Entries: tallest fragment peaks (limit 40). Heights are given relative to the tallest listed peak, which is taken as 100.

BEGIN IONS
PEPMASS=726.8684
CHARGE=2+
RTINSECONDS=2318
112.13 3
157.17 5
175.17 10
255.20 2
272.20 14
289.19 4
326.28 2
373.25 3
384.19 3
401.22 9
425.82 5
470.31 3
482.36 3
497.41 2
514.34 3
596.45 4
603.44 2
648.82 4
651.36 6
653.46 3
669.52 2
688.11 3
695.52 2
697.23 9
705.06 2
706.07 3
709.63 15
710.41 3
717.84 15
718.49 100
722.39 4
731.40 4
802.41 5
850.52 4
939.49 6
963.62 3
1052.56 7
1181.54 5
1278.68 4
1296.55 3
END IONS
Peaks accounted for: 175.17: y(1), 289.19: y(2), 603.44: y(5), 731.40: y(6), 802.41: y(7), 939.49: y(8), 470.31: y(8)++, 1052.56: y(9), 1181.54: y(10), 1296.55: y(11), 648.82: y(11)++, 272.20: b(2), 401.22: b(3), 514.34: b(4), 651.36: b(5), 722.39: b(6), 850.52: b(7), 963.62: b(8), 157.17: y(1)-H2O, 255.20: b(2)-NH3, 384.19: b(3)-NH3, 497.41: b(4)-NH3, 373.25: a(3), 717.84: precursor-H2O++
Candidate: RDELHAQLSNNR
Match confidence: almost certain
Mods: none; Formula: C58H97N23O21; Mass error: -0.5 ppm; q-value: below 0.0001; Observed mass: 1451.722 Da; Residues whose order the peaks leave open: S9-N10

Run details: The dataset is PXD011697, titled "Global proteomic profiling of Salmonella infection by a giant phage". Conditions of this sample: organism: Salmonella enterica serovar Typhimurium; material: cells; medium: M9CA medium with glucose. Enzyme used for proteolysis: trypsin. Data were collected on Orbitrap Fusion Lumos. Fragment tolerance: 0.5 m/z.